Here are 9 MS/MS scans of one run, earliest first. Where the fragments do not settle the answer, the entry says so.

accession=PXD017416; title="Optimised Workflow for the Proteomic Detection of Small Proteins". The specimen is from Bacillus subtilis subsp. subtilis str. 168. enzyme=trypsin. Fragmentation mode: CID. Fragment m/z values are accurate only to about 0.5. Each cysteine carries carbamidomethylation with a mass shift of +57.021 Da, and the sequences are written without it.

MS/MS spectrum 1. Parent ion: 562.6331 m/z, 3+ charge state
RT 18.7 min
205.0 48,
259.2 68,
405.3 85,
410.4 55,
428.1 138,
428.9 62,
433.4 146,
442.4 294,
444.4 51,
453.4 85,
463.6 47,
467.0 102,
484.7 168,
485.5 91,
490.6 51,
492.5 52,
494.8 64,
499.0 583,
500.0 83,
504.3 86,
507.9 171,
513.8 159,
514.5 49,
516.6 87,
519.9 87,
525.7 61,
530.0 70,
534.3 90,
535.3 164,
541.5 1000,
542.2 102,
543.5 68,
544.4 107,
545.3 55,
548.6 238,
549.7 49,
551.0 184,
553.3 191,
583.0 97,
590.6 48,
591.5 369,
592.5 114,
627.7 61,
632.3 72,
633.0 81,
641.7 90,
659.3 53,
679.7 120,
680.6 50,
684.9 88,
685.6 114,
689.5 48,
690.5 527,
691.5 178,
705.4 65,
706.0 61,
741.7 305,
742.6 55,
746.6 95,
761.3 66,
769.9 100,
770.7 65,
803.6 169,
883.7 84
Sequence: GM[Oxidation]INKVSHLVSVKEQ[Deamidated]
Conf.: 0.98
Error: -2.6 ppm
Matched intensity: 46%
Stretches of unproven order: G1-M2, N4-V6
Peaks accounted for: {"205.0": "b2", "259.2": "y2-H2O", "405.3": "y3", "433.4": "b8-H2O 2+", "442.4": "b8 2+", "499.0": "b9 2+", "504.3": "y4", "548.6": "b10 2+", "583.0": "b11-H2O 2+", "591.5": "y5", "592.5": "y5 iso1", "641.7": "b12 2+", "659.3": "b6", "684.9": "y12 2+", "690.5": "y6", "691.5": "y6 iso1", "705.4": "b13 2+", "741.7": "y13 2+", "746.6": "b7", "769.9": "b14 2+", "803.6": "y7", "883.7": "b8"}

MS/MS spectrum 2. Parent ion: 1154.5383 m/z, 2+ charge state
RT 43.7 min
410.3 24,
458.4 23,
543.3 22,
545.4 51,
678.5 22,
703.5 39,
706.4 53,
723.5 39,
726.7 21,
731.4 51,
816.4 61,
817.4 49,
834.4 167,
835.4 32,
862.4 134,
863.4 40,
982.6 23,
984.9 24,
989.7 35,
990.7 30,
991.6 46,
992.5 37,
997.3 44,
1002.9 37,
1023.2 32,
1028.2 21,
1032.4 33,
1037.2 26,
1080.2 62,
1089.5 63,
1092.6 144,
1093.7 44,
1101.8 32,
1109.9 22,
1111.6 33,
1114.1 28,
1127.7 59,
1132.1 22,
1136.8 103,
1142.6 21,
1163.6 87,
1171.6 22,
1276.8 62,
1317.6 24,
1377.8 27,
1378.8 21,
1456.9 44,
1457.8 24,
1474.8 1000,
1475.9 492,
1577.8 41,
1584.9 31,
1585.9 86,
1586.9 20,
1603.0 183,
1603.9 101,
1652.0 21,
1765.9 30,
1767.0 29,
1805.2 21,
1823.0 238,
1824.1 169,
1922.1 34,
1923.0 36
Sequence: MPSAVGYQPTLATEMGQ[Deamidated]LQER
Conf.: 0.85
Other possibilities: MPSAVGYQPTLATEMGQLQ[Deamidated]ER - 0.10
Error: -11.0 ppm
Matched intensity: 79%
Stretches of unproven order: M1-S3, G16-Q17, L18-R21
Peaks accounted for under the best match: {"458.4": "a5", "543.3": "b6", "545.4": "y4", "678.5": "a7", "706.4": "b7", "731.4": "y6", "834.4": "b8", "835.4": "b8 iso1", "862.4": "y7", "863.4": "y7 iso1", "991.6": "y8", "997.3": "y18 2+", "1032.4": "b10", "1092.6": "y9", "1093.7": "y9 iso1", "1127.7": "b11-H2O", "1163.6": "y10", "1276.8": "y11", "1317.6": "b13", "1377.8": "y12", "1378.8": "y12 iso1", "1456.9": "y13-H2O", "1474.8": "y13", "1475.9": "y13 iso1", "1577.8": "b15", "1584.9": "y14-H2O", "1585.9": "y14-NH3", "1586.9": "y14-NH3 iso1", "1603.0": "y14", "1603.9": "y14 iso1", "1765.9": "y15", "1767.0": "y15 iso1", "1823.0": "y16", "1824.1": "y16 iso1", "1922.1": "y17", "1923.0": "y17 iso1"}

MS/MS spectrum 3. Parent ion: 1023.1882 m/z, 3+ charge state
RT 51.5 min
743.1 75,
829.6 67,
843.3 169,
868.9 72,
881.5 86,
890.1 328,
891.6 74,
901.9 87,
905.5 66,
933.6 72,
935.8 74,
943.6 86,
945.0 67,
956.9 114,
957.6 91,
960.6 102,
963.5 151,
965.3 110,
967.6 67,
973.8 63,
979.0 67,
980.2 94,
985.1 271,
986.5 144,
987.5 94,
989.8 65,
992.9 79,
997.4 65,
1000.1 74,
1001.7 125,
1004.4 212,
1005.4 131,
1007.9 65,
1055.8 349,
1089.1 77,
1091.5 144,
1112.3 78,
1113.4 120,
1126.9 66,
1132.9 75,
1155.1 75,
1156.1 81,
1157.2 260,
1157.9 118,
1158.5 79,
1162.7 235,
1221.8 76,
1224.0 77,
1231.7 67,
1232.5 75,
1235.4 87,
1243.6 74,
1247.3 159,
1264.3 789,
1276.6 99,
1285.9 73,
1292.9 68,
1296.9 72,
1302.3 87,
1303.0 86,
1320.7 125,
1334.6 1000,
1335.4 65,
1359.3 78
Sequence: GGPGMPEM[Oxidation]LAPTSQ[Deamidated]IVGMGLGPKVALITDGR
Conf.: 0.45
Other possibilities: GGPGMPEM[Oxidation]LAPTSQIVGMGLGPKVALITDGR isolated at M+1 - 0.15
Peaks accounted for under the best match: {"890.1": "y26 3+", "956.9": "y19 2+", "1000.1": "b21 2+", "1004.4": "y30 3+", "1055.8": "y21 2+", "1091.5": "y22 2+", "1296.9": "y13", "1334.6": "y26 2+"}

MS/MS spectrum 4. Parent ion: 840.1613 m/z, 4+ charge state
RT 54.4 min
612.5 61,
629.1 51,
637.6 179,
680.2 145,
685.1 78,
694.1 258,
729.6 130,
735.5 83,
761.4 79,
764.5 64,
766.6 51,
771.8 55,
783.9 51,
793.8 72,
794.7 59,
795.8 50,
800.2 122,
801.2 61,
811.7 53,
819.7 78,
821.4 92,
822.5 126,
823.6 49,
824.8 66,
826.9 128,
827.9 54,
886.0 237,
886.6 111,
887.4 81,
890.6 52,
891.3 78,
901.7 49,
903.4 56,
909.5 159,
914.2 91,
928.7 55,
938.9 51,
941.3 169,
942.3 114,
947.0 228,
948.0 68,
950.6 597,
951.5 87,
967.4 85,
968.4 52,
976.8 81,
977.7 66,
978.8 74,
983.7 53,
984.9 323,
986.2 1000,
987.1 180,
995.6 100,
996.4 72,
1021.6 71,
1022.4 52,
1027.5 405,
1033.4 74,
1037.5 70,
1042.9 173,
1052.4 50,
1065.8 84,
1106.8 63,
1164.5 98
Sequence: YNQLLRIEDQLAETAQYHGINSFYN[Deamidated]LNK isolated at M+1
Conf.: 0.25
Other possibilities: YNQLLRIEDQLAETAQYHGINSFYN[Deamidated]LN[Deamidated]K - 0.10; YNQLLRIEDQ[Deamidated]LAETAQYHGINSFYN[Deamidated]LNK - 0.05; YNQLLRIEDQ[Deamidated]LAETAQYHGINSFYNLN[Deamidated]K - 0.05
Peaks accounted for under the best match: {"637.6": "b10 2+", "694.1": "b11 2+", "729.6": "b12 2+", "800.2": "y13 2+", "886.0": "y15 2+", "947.0": "y24 3+", "950.6": "y16 2+", "984.9": "y25 3+", "986.2": "y17 2+", "1027.5": "y26 3+", "1042.9": "y18 2+", "1164.5": "y20 2+"}

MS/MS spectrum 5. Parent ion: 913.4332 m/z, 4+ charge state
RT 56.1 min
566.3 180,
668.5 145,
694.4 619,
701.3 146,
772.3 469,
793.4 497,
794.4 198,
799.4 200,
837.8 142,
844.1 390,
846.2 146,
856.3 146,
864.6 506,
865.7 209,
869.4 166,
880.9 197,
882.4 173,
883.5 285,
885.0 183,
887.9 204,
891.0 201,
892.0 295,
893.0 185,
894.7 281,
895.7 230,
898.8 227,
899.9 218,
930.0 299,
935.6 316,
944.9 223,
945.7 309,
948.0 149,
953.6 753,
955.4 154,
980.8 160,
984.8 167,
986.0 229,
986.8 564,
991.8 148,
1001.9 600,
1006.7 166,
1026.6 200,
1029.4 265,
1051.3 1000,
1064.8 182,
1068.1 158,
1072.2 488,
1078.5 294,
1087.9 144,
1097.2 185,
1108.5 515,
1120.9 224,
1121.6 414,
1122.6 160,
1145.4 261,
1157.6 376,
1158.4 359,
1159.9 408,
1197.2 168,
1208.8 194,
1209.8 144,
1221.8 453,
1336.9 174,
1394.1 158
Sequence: RLAYEINDFRDGFYQIVNVQSDAAAVQEFDR isolated at M+1
Conf.: 0.60
Other possibilities: RLAYEINDFRDGFYQIVN[Deamidated]VQSDAAAVQEFDR - 0.10; RLAYEINDFRDGFYQ[Deamidated]IVNVQSDAAAVQEFDR - 0.05; RLAYEINDFRDGFYQIVNVQ[Deamidated]SDAAAVQEFDR - 0.05
Peaks accounted for under the best match: {"566.3": "y4", "694.4": "y5", "772.3": "b19 3+", "793.4": "y6", "794.4": "y6 iso1", "864.6": "y7", "865.7": "y7 iso1", "935.6": "y8", "945.7": "y17 2+", "953.6": "b25 3+", "1001.9": "b16 2+", "1006.7": "y9", "1051.3": "b17 2+", "1072.2": "b28 3+", "1108.5": "b18 2+", "1121.6": "y10", "1157.6": "b19 2+", "1208.8": "y11", "1209.8": "y11 iso1", "1221.8": "b20 2+"}

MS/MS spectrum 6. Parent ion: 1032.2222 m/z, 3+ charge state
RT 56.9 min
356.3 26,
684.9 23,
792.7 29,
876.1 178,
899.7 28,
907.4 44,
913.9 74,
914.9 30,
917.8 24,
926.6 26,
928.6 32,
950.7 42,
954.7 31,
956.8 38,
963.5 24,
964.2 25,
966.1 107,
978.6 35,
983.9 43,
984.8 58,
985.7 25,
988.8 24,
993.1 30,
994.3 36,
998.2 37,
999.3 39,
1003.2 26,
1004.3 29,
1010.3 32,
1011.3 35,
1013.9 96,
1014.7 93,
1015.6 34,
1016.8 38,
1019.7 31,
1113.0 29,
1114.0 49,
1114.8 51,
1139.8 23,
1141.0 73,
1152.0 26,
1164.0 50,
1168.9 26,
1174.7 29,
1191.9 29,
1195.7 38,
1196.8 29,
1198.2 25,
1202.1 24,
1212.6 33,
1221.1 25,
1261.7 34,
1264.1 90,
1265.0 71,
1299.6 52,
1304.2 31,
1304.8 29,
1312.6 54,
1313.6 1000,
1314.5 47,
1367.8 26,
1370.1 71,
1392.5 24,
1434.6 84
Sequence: LLEIPSDVTVTLNDN[Deamidated]NTVAVKGPKGELTR
Conf.: 0.30
Other possibilities: LLEIPSDVTVTLNDNN[Deamidated]TVAVKGPKGELTR - 0.30; LLEIPSDVTVTLN[Deamidated]DNNTVAVKGPKGELTR - 0.15; LLEIPSDVTVTLNDNNTVAVKGPKGELTR isolated at M+1 - 0.05
Peaks accounted for under the best match: {"356.3": "b3", "876.1": "y25 3+", "964.2": "y18 2+", "1114.8": "y21 2+", "1313.6": "y25 2+", "1434.6": "y27 2+"}

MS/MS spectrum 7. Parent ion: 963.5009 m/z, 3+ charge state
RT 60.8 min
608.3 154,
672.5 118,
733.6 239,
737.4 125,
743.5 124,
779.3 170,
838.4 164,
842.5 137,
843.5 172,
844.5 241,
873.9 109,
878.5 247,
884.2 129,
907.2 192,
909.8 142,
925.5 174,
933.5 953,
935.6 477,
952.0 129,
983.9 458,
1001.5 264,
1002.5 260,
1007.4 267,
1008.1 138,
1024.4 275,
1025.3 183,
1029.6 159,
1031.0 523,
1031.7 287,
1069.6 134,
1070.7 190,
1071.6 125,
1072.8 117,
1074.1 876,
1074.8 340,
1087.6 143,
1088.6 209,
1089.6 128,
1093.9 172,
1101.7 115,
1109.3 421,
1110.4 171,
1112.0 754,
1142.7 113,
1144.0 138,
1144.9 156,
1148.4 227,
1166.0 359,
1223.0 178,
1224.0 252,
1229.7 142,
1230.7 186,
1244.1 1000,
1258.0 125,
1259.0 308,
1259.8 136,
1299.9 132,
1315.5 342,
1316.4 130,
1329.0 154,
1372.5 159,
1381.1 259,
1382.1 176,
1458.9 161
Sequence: KMLADLAVNDLTAFNQ[Deamidated]LADAAKAQLNK
Conf.: 0.45
Other possibilities: KMLADLAVNDLTAFN[Deamidated]QLADAAKAQLNK - 0.30; KMLADLAVN[Deamidated]DLTAFNQLADAAKAQLNK - 0.15
Peaks accounted for under the best match: {"672.5": "b6", "743.5": "b7", "842.5": "b8", "843.5": "y8", "873.9": "b16 2+", "909.8": "y17 2+", "1024.4": "y19 2+", "1029.6": "y10", "1109.3": "y21 2+", "1142.7": "y11", "1166.0": "y22 2+", "1223.0": "y23 2+", "1259.0": "y24 2+", "1315.5": "y25 2+"}

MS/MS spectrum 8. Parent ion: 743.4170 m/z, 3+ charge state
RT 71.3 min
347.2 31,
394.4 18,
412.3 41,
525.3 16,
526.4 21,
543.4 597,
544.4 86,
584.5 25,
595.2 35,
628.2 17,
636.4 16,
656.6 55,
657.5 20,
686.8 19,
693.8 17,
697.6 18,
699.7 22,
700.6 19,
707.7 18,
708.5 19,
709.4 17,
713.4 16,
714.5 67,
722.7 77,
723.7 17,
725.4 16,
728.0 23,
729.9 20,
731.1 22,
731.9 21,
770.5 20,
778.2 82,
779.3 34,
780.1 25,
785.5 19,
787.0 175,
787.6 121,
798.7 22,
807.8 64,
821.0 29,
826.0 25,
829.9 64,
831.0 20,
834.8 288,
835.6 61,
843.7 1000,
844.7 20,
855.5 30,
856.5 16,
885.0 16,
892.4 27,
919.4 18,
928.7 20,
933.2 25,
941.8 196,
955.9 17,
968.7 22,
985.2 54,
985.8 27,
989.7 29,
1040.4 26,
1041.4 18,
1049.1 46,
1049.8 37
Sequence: LQFTDILGTIKNVEIPVSQL
Conf.: 0.90
Error: -7.7 ppm
Matched intensity: 66%
Stretches of unproven order: L1-L7, G8-T9, I10-V13, S18-L20
Peaks accounted for: {"347.2": "y3", "526.4": "y5-NH3", "543.4": "y5", "544.4": "y5 iso1", "656.6": "y6", "657.5": "y6 iso1", "699.7": "y13 2+", "722.7": "b13 2+", "778.2": "b14-H2O 2+", "787.0": "b14 2+", "834.8": "b15-H2O 2+", "843.7": "b15 2+", "892.4": "b16 2+", "941.8": "b17 2+", "989.7": "b9"}

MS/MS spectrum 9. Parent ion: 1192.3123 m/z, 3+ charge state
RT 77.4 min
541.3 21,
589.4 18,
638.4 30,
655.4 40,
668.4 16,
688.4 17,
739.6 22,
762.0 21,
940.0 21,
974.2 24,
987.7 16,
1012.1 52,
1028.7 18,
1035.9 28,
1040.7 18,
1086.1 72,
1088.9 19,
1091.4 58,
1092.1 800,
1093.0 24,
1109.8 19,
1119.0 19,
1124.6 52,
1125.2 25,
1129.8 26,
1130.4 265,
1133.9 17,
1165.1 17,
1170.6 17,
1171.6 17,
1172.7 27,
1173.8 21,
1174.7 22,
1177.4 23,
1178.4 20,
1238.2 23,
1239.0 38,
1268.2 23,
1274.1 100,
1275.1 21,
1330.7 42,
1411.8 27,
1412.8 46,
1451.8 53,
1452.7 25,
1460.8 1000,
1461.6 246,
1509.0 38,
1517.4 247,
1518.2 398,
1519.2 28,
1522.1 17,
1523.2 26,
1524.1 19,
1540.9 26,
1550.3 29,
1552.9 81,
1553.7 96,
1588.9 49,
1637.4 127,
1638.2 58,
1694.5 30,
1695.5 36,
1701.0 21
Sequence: SVDPAANPYLALSVLLAAGLDGIKN[Deamidated]KLEAPAPIDR isolated at M+1
Conf.: 0.40
Other possibilities: SVDPAAN[Deamidated]PYLALSVLLAAGLDGIKN[Deamidated]KLEAPAPIDR - 0.05
Peaks accounted for under the best match: {"541.3": "b6", "638.4": "b7-NH3", "655.4": "b7", "739.6": "y7", "762.0": "y14 2+", "1012.1": "y29 3+", "1130.4": "y33 3+", "1238.2": "y24 2+", "1274.1": "y25 2+", "1411.8": "y27 2+", "1460.8": "y28 2+", "1517.4": "y29 2+", "1552.9": "y30 2+", "1637.4": "y32 2+", "1694.5": "y33 2+"}